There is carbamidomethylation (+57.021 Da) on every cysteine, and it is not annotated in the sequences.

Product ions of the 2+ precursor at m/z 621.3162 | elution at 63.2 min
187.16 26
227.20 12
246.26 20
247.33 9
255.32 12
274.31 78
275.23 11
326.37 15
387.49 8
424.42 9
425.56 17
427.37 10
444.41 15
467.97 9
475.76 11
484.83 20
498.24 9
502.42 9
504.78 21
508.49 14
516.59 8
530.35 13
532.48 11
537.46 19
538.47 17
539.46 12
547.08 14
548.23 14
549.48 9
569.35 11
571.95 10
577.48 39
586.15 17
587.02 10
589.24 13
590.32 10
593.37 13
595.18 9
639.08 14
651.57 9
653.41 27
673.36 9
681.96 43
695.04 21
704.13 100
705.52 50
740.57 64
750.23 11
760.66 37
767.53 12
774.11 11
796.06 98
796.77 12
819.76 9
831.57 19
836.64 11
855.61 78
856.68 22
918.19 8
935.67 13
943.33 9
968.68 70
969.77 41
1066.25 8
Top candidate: SWLDSDLHLR
Certainty: 0.99
PTMs: none; Mass error: -1.8 ppm; Matched intensity: 32%; Cleavages seen: 6 of 9; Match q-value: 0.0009; Precursor neutral mass: 1240.618 Da; Cleavage: one end was not made by the enzyme; Order not fixed by the main ion series: S1-W2, H8-R10
Annotated peaks: {"a2": 246.26, "b2": 274.31, "b3": 387.49, "y3": 425.56, "b4": 502.42, "y4": 538.47, "y5": 653.41, "y6": 740.57, "y7": 855.61, "y7 isotope": 856.68, "y8": 968.68, "y8 isotope": 969.77}

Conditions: Species sampled: Drosophila melanogaster. Conditions of this sample: strain: S2; material: cells, immunoprecipitated gel band. Digest: trypsin. The spectra come from LTQ Orbitrap Elite, and fragmentation was by CID. Fragment masses are of low resolution, good to about 0.5 m/z.